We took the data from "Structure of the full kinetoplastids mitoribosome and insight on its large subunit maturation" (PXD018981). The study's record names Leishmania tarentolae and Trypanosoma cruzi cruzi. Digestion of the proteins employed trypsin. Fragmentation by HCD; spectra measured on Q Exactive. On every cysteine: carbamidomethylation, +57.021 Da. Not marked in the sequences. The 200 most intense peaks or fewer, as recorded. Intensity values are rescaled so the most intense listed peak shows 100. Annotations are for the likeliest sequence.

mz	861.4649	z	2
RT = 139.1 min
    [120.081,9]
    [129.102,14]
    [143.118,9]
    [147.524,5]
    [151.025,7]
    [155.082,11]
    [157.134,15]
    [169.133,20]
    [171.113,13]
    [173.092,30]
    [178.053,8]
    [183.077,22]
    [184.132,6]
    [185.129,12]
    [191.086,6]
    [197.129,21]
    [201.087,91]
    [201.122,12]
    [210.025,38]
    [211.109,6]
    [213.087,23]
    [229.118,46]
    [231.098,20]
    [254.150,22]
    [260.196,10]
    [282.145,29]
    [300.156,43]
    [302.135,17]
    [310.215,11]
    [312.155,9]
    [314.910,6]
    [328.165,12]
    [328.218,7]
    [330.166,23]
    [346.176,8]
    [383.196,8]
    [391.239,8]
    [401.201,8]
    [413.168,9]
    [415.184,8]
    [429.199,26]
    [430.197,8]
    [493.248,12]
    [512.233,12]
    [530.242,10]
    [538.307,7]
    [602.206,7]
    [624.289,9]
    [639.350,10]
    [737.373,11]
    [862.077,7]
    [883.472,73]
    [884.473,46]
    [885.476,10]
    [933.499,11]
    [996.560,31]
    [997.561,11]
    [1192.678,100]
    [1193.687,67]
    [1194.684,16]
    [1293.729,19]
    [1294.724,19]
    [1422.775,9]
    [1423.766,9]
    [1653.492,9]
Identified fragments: 1192.678 = y(10) | 201.087 = b(2) | 883.472 = y(7) | 1193.687 = y(10) 13C | 884.473 = y(7) 13C | 229.118 = internal VE | 300.156 = b(3) | 996.560 = y(8) | 173.092 = a(2) | 282.145 = b(3)-H2O | 429.199 = b(4) | 330.166 = internal VET | 213.087 = internal ET-H2O | 183.077 = b(2)-H2O | 197.129 = internal PV | 231.098 = internal ET | 169.133 = internal PV-CO | 1294.724 = y(11) 13C | 1293.729 = y(11) | 1194.684 = y(10) 13C2 | 129.102 = y(1)-H2O | 171.113 = internal AV | 201.122 = internal VE-CO | 512.233 = b(5)-H2O | 328.165 = internal PFT-H2O | 493.248 = internal PFTF | 737.373 = internal PFTFML | 310.215 = internal PVL | 997.561 = y(8) 13C | 260.196 = y(2) | 885.476 = y(7) 13C2 | 530.242 = b(5) | 639.350 = y(5) | 312.155 = internal VET-H2O | 120.081 = imm(F) | 1422.775 = y(12) | 1423.766 = y(12) 13C | 143.118 = internal AV-CO | 624.289 = internal PFTFM | 401.201 = a(4) | 391.239 = y(3) | 346.176 = internal PFT | 538.307 = y(4) | 211.109 = internal VE-H2O
Possible identities: {"EAVETPVLPFTFMLK": 0.99}
Modified residues: none | Chemical formula: C82H128N16O22S | Calculated monoisotopic mass: 1720.9110 Da | Share of listed intensity explained: 82% | Cleavages seen: 10 of 14 | Protein: Uncharacterized protein (LtaPh_3614700, A0A640KW39) | Protein positions: 459-473 | Precursor neutral mass: 1720.915 Da